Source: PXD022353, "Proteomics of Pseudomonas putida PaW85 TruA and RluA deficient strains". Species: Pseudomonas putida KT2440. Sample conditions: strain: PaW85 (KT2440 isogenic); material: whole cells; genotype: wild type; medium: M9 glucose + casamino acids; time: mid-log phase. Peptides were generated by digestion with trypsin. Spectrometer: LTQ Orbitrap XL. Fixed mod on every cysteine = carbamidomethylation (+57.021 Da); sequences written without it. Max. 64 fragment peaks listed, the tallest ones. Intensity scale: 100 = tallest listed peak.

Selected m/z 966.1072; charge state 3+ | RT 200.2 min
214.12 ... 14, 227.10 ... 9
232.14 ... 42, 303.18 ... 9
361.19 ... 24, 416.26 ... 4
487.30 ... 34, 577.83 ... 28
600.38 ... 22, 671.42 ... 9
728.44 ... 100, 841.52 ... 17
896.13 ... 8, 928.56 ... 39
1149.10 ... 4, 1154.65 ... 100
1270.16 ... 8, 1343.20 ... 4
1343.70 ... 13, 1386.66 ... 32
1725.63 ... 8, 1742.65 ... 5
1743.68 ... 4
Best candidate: QKVWCFMGDGECDEPESLGAIALAGR - highly likely, 90%
Molecular formula: C123H190N34O41S3
Calculated monoisotopic mass: 2895.2990 Da
Explained intensity: 79%
Cleavages seen: 10 of 25
Matched peaks: 232.14 is y2+; 303.18 is y3+; 416.26 is y4+; 487.30 is y5+; 600.38 is y6+; 671.42 is y7+; 728.44 is y8+; 841.52 is y9+; 928.56 is y10+; 1154.65 is y12+; 577.83 is y12++; 1742.65 is b14+; 1725.63 is b14-NH3+; 227.10 is int EP